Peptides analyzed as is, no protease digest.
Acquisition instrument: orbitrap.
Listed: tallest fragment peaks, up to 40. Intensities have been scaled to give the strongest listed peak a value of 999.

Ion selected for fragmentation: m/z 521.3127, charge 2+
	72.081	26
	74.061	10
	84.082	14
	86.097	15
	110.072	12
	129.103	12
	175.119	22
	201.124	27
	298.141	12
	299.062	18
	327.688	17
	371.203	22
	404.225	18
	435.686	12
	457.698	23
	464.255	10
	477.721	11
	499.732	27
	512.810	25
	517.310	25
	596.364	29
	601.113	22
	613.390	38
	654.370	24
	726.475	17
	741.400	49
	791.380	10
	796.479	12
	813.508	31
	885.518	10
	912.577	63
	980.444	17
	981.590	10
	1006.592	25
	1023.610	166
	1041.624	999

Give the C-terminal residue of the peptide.
Arginine, symbol R.

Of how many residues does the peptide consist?
Peptide length = 9 residues.

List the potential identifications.
EVSLPKRGR
Reliability: very high, 99%

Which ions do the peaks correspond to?
1041.624: p
912.577: y8
613.390: y5
813.508: y7
596.364: y5-NH3
201.124: a2
72.081: V immonium
175.119: y1
726.475: y6
86.097: L/I immonium
84.082: K-NH3 immonium
298.141: b3-H2O
796.479: y7-NH3